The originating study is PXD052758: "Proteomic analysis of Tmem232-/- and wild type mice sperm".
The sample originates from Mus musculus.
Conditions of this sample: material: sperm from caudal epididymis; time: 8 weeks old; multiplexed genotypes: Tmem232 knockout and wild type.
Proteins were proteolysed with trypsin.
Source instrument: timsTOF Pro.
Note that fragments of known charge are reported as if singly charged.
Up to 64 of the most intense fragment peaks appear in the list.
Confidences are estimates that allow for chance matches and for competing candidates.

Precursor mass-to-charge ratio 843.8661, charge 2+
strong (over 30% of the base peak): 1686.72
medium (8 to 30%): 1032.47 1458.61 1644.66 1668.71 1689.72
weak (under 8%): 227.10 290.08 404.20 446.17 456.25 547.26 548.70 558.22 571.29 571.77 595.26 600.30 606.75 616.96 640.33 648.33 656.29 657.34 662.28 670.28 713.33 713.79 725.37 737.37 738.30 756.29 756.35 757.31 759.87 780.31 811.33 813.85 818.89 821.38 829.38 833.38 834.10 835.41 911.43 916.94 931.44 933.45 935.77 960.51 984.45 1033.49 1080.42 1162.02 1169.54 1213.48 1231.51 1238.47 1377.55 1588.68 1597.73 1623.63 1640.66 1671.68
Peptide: EVEC[+57.0215]HTSSWNFYK (99%)
PTMs: carbamidomethylation on C4 | Elemental formula: C75H103N19O24S | Error: +1.9 ppm | Matched intensity: 47% | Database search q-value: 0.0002 | Protein match: Angiotensin-converting enzyme-like protein Ace3 (Ace3, D0G895) | Protein positions: 343-355 | Taxon: Mus musculus | Residues the ladder does not order: E1-V2, E3-C4, S7-W9, N10-F11, Y12-K13
What each peak is: 1686.72 (precursor); 1458.61 (y11); 1032.47 (y8); 571.29 (y4); 1169.54 (y9); 1377.55 (b11); 756.29 (b6); 656.29 (y10-H2O^2+); 738.30 (b6-H2O); 606.75 (b10-H2O^2+); 1213.48 (b10-NH3); 931.44 (y7)